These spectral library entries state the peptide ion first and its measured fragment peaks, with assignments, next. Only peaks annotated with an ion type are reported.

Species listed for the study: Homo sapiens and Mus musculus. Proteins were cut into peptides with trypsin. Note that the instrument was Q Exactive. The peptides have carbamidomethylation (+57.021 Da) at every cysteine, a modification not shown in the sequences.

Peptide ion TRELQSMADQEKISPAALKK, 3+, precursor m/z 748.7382
240.1336 / 30 <internal PAA>,
242.1859 / 28 <internal KI>,
244.0921 / 10 <internal DQ>,
275.2074 / 60 <y2>,
327.1653 / 12 <internal SPAA>,
353.2181 / 14 <internal PAAL>,
388.2919 / 16 <y3>,
478.3182 / 12 <y9++>,
481.3138 / 13 <internal PAALK>,
598.3600 / 26 <y11-NH3++>,
606.8737 / 10 <y11++>,
627.4183 / 29 <y6>,
628.3398 / 29 <b5>,
714.4488 / 65 <y7>,
715.3603 / 18 <b6>,
742.7390 / 42 <parent-H2O+++>,
765.8841 / 35 <b13++>,
800.4011 / 12 <b14-H2O++>,
809.4020 / 26 <b14++>,
809.8977 / 28 <b14++ iso1>,
827.5378 / 58 <y8>,
846.4120 / 49 <b7>,
893.4505 / 17 <b16++>,
917.4533 / 38 <b8>,
928.9664 / 37 <b17++>,
955.6346 / 28 <y9>,
976.4934 / 13 <b18-H2O++>,
985.4888 / 55 <b18++>,
1032.4712 / 100 <b9>,
1049.5350 / 15 <b19++>,
1084.6805 / 18 <y10>,
1160.5450 / 27 <b10>,
1289.5693 / 54 <b11>
Reliability: near certain

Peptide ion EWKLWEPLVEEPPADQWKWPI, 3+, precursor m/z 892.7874
211.1437 / 10 <y2-H2O>,
229.1541 / 100 <y2>,
381.1762 / 14 <internal PPAD>,
415.2320 / 12 <y3>,
539.2928 / 9 <b4-H2O>,
557.3048 / 14 <b4>,
568.2965 / 13 <internal PLVEE>,
619.3223 / 33 <y10++>,
726.3617 / 10 <b5-NH3>,
743.3804 / 8 <b5>,
854.4265 / 15 <y14++>,
872.4296 / 16 <b6>,
1082.5635 / 9 <b8>,
1140.5782 / 12 <y9>,
1237.6381 / 29 <y10>,
1439.7133 / 15 <b11>
Reliability: near certain

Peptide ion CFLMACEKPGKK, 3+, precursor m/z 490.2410
104.0531 / 13 <immonium M>,
120.0807 / 41 <immonium F>,
129.1021 / 100 <y1-H2O>,
130.0861 / 23 <y1-NH3>,
133.0427 / 34 <a1>,
147.1124 / 31 <y1>,
186.1236 / 5 <internal GK>,
217.1368 / 25 <internal LM-CO>,
232.0738 / 5 <internal AC>,
233.1655 / 7 <internal FL-CO>,
245.1310 / 12 <internal LM>,
261.1598 / 11 <internal FL>,
280.1105 / 74 <a2>,
283.1771 / 13 <internal KPG>,
308.1041 / 21 <b2>,
415.2190 / 7 <y7-NH3++>,
421.1889 / 10 <b3>,
423.7296 / 8 <y7++>,
429.2820 / 33 <y4>,
459.2474 / 23 <y8++>,
524.7661 / 30 <y9++>,
557.3770 / 9 <y5>,
581.3109 / 18 <y10++>,
686.4183 / 7 <y6>,
846.4391 / 11 <y7>,
917.4904 / 33 <y8>,
1048.5182 / 9 <y9>
Reliability: near certain